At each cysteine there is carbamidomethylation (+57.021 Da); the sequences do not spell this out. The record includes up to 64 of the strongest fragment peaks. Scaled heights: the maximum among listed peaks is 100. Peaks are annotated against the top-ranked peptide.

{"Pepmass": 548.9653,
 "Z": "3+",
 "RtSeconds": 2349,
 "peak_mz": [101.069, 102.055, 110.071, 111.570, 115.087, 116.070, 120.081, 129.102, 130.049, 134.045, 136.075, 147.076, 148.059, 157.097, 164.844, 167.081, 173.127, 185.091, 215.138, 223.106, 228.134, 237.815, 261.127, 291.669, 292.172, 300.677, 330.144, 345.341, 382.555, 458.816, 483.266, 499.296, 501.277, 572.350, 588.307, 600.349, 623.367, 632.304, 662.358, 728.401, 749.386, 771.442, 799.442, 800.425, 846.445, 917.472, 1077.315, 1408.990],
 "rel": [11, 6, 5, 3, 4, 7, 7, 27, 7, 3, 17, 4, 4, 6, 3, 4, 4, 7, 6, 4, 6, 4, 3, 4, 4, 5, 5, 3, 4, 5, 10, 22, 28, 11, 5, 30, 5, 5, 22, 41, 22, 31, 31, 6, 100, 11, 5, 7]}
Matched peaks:
* 215.138 = y2
* 499.296 = y5
* 662.358 = y6
* 749.386 = y7
* 846.445 = y8
* 917.472 = y9
* 501.277 = b5
* 600.349 = b6
* 300.677 = b6²⁺
* 728.401 = b7
* 799.442 = b8
* 483.266 = b5-H2O
* 291.669 = b6-H2O²⁺
* 572.350 = a6
* 771.442 = a8
* 157.097 = int. PS-CO
* 167.081 = int. PS-H2O
* 185.091 = int. PS
* 228.134 = int. VQ
* 101.069 = immonium Q
* 136.075 = immonium Y
Best match: RSLGSVQAPSYGARPV
ID confidence: very high
Mods: none; Calculated mass: 1643.8744 Da; Matched intensity: 74%; Cleavages seen: 8 of 15; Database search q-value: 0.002; Taxon: Homo sapiens; Neutral mass: 1643.874 Da; Stretches of unproven order: R1-S5, G12-R14, P15-V16

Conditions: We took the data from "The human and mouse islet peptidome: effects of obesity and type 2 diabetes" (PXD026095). Species listed for the study: Homo sapiens and Mus musculus. Digestion protocol: none (no protease). Spectrometer: Q Exactive.